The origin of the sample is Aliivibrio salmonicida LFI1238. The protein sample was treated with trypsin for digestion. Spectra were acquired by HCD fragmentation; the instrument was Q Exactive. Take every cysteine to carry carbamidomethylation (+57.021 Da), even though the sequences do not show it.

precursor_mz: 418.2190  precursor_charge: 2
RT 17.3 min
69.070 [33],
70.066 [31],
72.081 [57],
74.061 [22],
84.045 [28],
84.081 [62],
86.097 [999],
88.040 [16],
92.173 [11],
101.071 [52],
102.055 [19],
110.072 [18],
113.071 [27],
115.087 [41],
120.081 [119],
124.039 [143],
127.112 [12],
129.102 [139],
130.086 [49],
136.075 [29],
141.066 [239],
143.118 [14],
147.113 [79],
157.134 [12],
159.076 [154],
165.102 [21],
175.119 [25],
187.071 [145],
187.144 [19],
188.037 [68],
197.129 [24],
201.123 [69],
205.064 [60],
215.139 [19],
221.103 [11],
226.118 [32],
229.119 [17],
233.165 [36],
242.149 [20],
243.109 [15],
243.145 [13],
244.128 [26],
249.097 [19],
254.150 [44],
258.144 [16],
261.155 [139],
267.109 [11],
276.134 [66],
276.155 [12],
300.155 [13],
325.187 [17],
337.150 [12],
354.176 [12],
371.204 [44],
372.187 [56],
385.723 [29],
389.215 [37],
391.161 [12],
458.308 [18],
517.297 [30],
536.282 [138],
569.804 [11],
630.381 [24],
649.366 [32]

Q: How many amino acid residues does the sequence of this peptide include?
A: Residue count: 7.

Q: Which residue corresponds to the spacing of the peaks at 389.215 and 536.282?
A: The residue mass of phenylalanine (F) is 147.068, which matches the gap of 147.067.

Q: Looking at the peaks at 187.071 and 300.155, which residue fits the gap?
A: That is a gap of 113.084, so it matches leucine or isoleucine (L/I) (residue mass 113.084).

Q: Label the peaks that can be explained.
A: 147.11 -> y1 +K, 261.16 -> y2 +N, 389.22 -> y3 +Q, 536.28 -> y4 +F, 649.37 -> y5 +I, 325.19 -> y5++, 187.07 -> b2 +AD, 300.16 -> b3 +I, 129.10 -> y1-H2O, 130.09 -> y1-NH3, 243.15 -> y2-H2O, 244.13 -> y2-NH3, 371.20 -> y3-H2O, 372.19 -> y3-NH3, 159.08 -> a2, 201.12 -> DI-CO internal, 229.12 -> DI internal, 243.11 -> QN internal, 276.13 -> FQ internal, 84.05 -> imm Q-NH3, 84.08 -> imm K-NH3, 86.10 -> imm L/I, 88.04 -> imm D, 101.07 -> imm Q, 120.08 -> imm F

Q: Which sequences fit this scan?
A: ADIFQNK
Certainty: high

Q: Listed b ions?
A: b2 and b3.

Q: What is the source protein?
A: Exported protein (VSAL_I1554, B6ELS1), residues 426 to 432.

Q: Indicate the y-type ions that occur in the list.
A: y1, y2, y3, y4 and y5.

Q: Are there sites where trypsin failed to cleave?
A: It has none.